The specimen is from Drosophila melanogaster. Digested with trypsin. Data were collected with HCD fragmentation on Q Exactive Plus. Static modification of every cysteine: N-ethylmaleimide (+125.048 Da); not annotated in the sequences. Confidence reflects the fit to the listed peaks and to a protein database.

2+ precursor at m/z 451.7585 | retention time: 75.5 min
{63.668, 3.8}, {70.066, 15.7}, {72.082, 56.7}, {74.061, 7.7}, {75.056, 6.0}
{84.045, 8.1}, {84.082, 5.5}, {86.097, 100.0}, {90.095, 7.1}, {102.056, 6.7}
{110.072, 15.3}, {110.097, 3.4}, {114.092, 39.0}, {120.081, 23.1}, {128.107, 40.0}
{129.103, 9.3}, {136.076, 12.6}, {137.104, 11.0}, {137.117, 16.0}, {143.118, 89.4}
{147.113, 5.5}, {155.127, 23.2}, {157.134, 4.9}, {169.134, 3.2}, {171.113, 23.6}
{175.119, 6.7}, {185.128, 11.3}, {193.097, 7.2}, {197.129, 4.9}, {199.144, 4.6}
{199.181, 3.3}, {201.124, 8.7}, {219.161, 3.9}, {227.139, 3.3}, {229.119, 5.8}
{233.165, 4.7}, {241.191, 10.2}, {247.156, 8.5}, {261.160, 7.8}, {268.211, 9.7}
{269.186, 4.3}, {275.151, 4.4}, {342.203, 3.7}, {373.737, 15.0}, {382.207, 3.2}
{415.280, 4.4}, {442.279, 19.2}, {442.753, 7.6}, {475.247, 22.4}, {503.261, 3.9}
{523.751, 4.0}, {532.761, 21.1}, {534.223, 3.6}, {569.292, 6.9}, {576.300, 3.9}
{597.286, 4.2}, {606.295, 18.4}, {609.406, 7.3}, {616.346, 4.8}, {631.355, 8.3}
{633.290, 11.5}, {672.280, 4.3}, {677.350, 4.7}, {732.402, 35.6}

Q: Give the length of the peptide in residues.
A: Residues: 8.

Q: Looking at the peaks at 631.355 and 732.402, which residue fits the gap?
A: That is a gap of 101.047, so it matches threonine (T) (residue mass 101.048).

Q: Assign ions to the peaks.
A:
155.127: y_1+
268.211: y_2+
415.280: y_3+
631.355: y_5+
732.402: y_6+
171.113: b_2+
137.117: y_1-H2O+
143.118: a_2+
442.753: p-H2O++
74.061: imm. T
84.045: imm. E-H2O
86.097: imm. L/I
102.056: imm. E
120.081: imm. F

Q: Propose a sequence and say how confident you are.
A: GITSEFLK[Label:13C(6)15N(2)] - firm

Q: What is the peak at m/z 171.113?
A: m/z 171.113 represents b_2+, namely the first 2 residues (GI), charge 1+.

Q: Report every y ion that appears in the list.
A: y1, y2, y3, y5 and y6.

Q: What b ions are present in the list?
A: b2.

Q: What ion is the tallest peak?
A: m/z 86.097, ion imm. L/I, the immonium ion of leucine or isoleucine.